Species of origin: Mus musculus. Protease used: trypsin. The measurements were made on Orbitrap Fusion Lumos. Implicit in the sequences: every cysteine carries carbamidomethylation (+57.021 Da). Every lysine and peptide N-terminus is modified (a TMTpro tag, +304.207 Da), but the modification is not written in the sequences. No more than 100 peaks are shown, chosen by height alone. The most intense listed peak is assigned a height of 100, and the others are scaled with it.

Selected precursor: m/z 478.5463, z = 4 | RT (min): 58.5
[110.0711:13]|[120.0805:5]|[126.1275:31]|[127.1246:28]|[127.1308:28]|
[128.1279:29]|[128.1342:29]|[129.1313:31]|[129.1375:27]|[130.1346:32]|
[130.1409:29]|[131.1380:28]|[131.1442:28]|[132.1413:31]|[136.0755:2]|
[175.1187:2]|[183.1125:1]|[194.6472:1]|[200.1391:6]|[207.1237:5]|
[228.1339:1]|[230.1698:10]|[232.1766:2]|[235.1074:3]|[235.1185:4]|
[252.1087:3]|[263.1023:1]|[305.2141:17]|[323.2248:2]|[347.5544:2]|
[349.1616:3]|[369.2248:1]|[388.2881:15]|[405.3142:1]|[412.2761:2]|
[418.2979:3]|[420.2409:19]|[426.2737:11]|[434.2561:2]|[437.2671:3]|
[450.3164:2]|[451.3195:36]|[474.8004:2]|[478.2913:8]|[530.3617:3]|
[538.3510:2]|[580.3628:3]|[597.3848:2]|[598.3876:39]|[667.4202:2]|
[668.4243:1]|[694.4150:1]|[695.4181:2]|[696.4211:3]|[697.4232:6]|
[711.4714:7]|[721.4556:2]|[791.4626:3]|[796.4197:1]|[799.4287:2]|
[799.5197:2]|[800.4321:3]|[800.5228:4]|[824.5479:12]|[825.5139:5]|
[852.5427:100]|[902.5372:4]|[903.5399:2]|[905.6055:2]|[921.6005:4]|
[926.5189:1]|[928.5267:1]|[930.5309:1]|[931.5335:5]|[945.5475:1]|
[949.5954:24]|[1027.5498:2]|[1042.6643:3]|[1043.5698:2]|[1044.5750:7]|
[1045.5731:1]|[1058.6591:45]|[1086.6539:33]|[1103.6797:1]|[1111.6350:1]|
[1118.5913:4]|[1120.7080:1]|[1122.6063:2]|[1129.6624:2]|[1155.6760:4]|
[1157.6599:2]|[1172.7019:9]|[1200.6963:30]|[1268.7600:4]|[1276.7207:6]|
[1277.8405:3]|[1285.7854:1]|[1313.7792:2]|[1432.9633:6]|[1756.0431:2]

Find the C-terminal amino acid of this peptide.
Lysine, K.

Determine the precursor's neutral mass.
The neutral mass is 1910.156 Da, from (m/z − 1.00728) × 4.

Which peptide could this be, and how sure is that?
DKPHNIFK
ID confidence: confident, 99%

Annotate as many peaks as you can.
110.0711 immonium H
120.0805 immonium F
126.1275 reporter
127.1246 reporter
127.1308 reporter
128.1279 reporter
128.1342 reporter
129.1313 reporter
129.1375 reporter
130.1346 reporter
130.1409 reporter
131.1380 reporter
131.1442 reporter
132.1413 reporter
200.1391 int. NI-CO
207.1237 int. PH-CO
228.1339 int. NI
235.1185 int. PH
252.1087 int. HN
305.2141 intact tag
349.1616 int. PHN
420.2409 b(1)
451.3195 y(1)
530.3617 int. KP
598.3876 y(2)
667.4202 int. KPH
668.4243 int. KPH isotope
711.4714 y(3)
824.5479 a(2)
825.5139 y(4)
852.5427 b(2)
921.6005 a(3)
945.5475 y(5)-NH3
949.5954 b(3)
1058.6591 a(4)
1086.6539 b(4)
1172.7019 a(5)
1200.6963 b(5)
1285.7854 a(6)
1313.7792 b(6)

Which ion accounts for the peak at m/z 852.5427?
That peak, m/z 852.5427, is b(2): the first 2 residues (DK), charge 1+.

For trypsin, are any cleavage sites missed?
None.